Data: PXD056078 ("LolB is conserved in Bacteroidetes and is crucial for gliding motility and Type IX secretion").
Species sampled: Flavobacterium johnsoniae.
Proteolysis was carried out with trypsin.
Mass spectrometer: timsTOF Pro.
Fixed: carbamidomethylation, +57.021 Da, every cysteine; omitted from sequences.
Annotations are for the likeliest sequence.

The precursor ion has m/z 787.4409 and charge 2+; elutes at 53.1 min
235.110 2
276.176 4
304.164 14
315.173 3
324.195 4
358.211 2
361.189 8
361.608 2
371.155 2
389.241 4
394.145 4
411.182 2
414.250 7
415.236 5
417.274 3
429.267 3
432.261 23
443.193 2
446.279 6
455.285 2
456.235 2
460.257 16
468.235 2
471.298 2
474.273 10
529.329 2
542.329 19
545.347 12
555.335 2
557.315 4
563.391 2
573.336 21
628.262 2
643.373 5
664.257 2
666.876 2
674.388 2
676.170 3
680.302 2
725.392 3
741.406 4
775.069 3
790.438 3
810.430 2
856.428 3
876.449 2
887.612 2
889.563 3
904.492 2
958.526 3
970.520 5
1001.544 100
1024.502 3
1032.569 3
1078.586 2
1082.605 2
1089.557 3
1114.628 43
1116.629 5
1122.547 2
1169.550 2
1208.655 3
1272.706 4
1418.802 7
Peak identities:
- 542.329: y5+
- 643.373: y6+
- 790.438: y7+
- 904.492: y8+
- 1001.544: y9+
- 1114.628: y10+
- 304.164: b3+
- 361.189: b4+
- 460.257: b5+
- 573.336: b6+
- 1032.569: b10+
- 555.335: b6-H2O+
- 276.176: a3+
- 432.261: a5+
- 545.347: a6+
Best match: GVFGVLPNFTPLANK (confidence 0.99)
Chemical formula: C75H116N18O19 | Matched intensity: 64% | Cleavages seen: 8 of 14 | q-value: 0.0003 | Residues whose order the peaks leave open: G1-F3, P11-K15